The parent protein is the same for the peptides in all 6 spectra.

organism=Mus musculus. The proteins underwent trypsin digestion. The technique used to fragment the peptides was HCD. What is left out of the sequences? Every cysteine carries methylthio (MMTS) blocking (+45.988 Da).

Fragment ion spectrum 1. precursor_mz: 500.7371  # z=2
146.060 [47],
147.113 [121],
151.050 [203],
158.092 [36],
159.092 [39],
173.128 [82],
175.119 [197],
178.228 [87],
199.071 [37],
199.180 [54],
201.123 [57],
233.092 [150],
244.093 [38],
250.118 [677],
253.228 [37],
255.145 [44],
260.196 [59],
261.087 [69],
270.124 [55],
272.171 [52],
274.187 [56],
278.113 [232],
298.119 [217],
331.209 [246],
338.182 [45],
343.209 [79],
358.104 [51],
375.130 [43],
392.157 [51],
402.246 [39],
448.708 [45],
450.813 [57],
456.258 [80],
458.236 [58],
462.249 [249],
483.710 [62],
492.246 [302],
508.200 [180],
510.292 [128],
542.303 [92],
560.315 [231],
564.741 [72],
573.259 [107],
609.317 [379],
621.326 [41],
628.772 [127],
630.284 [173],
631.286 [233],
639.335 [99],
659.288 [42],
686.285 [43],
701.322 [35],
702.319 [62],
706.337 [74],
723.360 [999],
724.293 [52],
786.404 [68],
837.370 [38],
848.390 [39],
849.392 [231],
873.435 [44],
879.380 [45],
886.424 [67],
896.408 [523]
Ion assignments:
  158.092 y1-NH3+
  175.119 y1+
  250.118 a2+
  261.087 b2-NH3+
  274.187 y2+
  278.113 b2+
  331.209 y3+
  375.130 b3-NH3+
  392.157 b3+
  462.249 y4+
  609.317 y5+
  706.337 y6-NH3+
  723.360 y6+
  886.424 y7+
Interpretation: NYNFMGVR
Probability correct: 99%

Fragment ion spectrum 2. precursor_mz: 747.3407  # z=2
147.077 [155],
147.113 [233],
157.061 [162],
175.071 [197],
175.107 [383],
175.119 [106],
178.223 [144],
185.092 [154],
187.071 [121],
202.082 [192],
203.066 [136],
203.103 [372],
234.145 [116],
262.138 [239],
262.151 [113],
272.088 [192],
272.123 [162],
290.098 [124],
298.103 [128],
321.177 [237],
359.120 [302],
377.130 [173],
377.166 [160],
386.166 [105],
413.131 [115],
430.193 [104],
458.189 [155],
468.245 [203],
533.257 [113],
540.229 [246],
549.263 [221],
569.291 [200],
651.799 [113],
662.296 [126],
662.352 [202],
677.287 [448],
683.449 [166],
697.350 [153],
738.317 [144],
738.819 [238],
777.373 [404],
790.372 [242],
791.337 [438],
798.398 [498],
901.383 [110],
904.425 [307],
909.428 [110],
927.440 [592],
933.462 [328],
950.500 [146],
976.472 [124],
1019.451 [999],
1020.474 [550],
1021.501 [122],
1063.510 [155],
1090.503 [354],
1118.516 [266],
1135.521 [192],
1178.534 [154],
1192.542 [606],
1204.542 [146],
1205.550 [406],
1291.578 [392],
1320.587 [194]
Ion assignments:
  147.113 y1+
  175.107 a2+
  185.092 b2-H2O+
  203.103 b2+
  234.145 y2+
  262.138 a3+
  272.123 b3-H2O+
  321.177 y3+
  386.166 b4-H2O+
  468.245 y4+
  569.291 y5+
  697.350 y6+
  798.398 y7+
  909.428 y8-H2O+
  927.440 y8+
  1090.503 y9+
  1204.542 y10+
  1291.578 y11+
Interpretation: TTSNYETQTFSSK
Probability correct: 99%

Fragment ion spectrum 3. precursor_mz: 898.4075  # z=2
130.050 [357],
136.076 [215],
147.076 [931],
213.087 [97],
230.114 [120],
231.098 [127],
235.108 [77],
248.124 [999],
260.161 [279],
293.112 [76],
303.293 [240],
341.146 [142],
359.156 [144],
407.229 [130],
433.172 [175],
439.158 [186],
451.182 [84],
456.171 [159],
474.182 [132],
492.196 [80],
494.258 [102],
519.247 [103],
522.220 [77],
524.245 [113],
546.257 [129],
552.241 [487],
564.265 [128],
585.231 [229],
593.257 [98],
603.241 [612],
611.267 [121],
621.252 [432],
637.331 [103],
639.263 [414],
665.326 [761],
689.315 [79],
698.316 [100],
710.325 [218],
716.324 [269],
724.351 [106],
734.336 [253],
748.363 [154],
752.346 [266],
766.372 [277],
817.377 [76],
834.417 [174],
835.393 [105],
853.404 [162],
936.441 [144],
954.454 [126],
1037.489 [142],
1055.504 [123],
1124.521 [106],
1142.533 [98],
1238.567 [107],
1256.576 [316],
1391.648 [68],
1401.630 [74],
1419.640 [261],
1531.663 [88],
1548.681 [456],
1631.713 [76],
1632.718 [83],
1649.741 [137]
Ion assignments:
  130.050 y1-NH3+
  136.076 imm. Y
  147.076 y1+
  230.114 y2-H2O+
  231.098 y2-NH3+
  248.124 y2+
  293.112 int(YE)
  359.156 y3-H2O+
  439.158 b4+
  519.247 b10-H2O++
  522.220 y4-H2O+
  524.245 a5+
  552.241 b5+
  637.331 a6+
  665.326 b6+
  710.325 b13++
  748.363 b7-H2O+
  766.372 b7+
  835.393 b8-H2O+
  853.404 b8+
  936.441 b9-H2O+
  954.454 b9+
  1037.489 b10-H2O+
  1055.504 b10+
  1124.521 b11-H2O+
  1142.533 b11+
  1238.567 b12-H2O+
  1256.576 b12+
  1391.648 a13+
  1401.630 b13-H2O+
  1419.640 b13+
  1531.663 b14-NH3+
  1548.681 b14+
  1631.713 b15-H2O+
  1632.718 b15-H2O+ iso1
  1649.741 b15+
Interpretation: HGDEIITSTTSNYETQ
Probability correct: 99%

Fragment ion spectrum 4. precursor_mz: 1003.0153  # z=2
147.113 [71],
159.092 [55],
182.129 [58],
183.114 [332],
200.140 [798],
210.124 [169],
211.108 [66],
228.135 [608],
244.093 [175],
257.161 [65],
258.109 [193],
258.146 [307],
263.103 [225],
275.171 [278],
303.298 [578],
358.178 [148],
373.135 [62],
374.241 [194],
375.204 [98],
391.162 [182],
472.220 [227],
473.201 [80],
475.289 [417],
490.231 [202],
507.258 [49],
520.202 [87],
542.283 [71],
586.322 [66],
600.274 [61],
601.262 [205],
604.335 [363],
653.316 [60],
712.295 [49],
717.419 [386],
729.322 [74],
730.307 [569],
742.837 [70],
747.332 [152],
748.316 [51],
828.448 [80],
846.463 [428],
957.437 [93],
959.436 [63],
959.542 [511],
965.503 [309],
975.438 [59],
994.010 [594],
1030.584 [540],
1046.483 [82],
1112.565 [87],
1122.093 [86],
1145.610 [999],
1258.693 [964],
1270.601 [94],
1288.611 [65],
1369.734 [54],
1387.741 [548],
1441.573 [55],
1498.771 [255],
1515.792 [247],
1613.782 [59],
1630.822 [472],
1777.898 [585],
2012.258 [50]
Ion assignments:
  147.113 y1+
  200.140 a2+
  210.124 b2-H2O+
  211.108 b2-NH3+
  228.135 b2+
  244.093 int(DQ)
  257.161 y2-H2O+
  258.109 int(QE)
  258.146 y2-NH3+
  263.103 int(FD)
  275.171 y2+
  358.178 b3-NH3+
  373.135 int(DQE)
  374.241 y3+
  375.204 b3+
  391.162 int(FDQ)
  472.220 b4-H2O+
  473.201 b4-NH3+
  475.289 y4+
  490.231 b4+
  520.202 int(FDQE)
  586.322 y5-H2O+
  600.274 b5-H2O+
  601.262 b5-NH3+
  604.335 y5+
  717.419 y6+
  729.322 b6-H2O+
  730.307 b6-NH3+
  747.332 b6+
  828.448 y7-H2O+
  846.463 y7+
  957.437 b8-H2O+
  959.542 y8+
  975.438 b8+
  994.010 parent-H2O++
  1030.584 y9+
  1046.483 b9+
  1145.610 y10+
  1258.693 y11+
  1270.601 b11-H2O+
  1288.611 b11+
  1369.734 y12-H2O+
  1387.741 y12+
  1498.771 y13-NH3+
  1515.792 y13+
  1613.782 b14-H2O+
  1630.822 y14+
  1777.898 y15+
Interpretation: QVFDQELDALEIETVQK
Probability correct: 99%

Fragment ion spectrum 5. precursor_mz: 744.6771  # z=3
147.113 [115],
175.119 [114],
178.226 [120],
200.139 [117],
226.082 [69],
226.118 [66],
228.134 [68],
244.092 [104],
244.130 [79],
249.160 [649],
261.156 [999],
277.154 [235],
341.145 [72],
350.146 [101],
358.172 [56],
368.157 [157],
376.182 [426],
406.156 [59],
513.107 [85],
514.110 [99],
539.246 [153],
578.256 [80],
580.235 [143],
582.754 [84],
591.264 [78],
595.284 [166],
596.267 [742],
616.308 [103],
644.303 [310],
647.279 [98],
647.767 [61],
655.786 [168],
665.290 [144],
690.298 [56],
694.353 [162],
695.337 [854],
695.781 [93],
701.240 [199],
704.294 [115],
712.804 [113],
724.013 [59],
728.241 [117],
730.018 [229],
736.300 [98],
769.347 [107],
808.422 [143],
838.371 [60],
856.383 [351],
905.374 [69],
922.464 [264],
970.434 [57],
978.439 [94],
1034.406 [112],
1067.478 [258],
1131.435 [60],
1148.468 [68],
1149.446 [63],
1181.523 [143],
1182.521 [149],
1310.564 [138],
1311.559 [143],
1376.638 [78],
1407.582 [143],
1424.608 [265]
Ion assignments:
  147.113 y1+
  200.139 int(NI-CO)
  226.082 int(NE-H2O)
  228.134 int(NI)
  244.092 int(NE)
  244.130 y2-NH3+
  249.160 a2+
  261.156 y2+
  277.154 b2+
  350.146 int(HPD)
  358.172 y3-H2O+
  368.157 int(TEH)
  376.182 y3+
  539.246 y4+
  582.754 b10-NH3++
  591.264 b10++
  596.267 y5+
  616.308 a5+
  644.303 b5+
  647.279 b11-NH3++
  655.786 b11++
  695.337 y6+
  704.294 b12-NH3++
  712.804 b12++
  769.347 b13++
  808.422 y7+
  838.371 b7-H2O+
  856.383 b7+
  922.464 y8+
  978.439 y17++
  1067.478 b9+
  1181.523 b10+
  1182.521 b10+ iso1
  1310.564 b11+
  1311.559 b11+ iso1
  1376.638 y12+
  1407.582 b12-NH3+
  1424.608 b12+
Interpretation: YLTEHPDPNNENIVGYN(+0.98)NK
Probability correct: 95%

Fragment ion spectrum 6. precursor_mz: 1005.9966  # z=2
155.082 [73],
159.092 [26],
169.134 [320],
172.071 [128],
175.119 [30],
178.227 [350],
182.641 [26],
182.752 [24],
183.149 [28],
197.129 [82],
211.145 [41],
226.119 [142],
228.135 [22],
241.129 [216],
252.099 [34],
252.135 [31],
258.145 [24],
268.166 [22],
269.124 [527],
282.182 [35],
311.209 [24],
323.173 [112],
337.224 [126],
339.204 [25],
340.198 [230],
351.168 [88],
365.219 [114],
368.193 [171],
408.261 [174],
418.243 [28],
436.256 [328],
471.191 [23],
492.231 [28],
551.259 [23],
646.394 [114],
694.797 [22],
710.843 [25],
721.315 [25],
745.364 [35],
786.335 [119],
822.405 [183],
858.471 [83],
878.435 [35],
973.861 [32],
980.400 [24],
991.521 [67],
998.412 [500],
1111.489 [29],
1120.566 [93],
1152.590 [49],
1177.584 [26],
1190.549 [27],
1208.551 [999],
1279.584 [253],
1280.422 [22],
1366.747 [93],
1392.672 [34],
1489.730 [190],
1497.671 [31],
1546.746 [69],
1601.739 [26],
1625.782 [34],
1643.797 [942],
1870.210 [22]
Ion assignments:
  155.082 int(PG)
  169.134 int(PV-CO)
  172.071 b2+
  183.149 int(PL-CO)
  197.129 int(PV)
  211.145 int(PL)
  241.129 a3+
  252.099 b3-NH3+
  252.135 int(PGP)
  258.145 y2-H2O+
  268.166 int(GPL)
  269.124 b3+
  282.182 int(PLA)
  339.204 int(GPLA)
  340.198 a4+
  351.168 b4-NH3+
  365.219 int(PGPL)
  368.193 b4+
  436.256 int(PGPLA)
  492.231 y4+
  745.364 y13++
  786.335 y6+
  822.405 y15++
  980.400 y8-H2O+
  998.412 y8+
  1111.489 y9+
  1190.549 y10-H2O+
  1208.551 y10+
  1279.584 y11+
  1392.672 y12+
  1489.730 y13+
  1546.746 y14+
  1625.782 y15-H2O+
  1643.797 y15+
Interpretation: GNPVPGPLAPLPDYMSEEK
Probability correct: 99%

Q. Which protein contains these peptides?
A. Pre-mRNA-processing-splicing factor 8 (Prpf8, Q99PV0).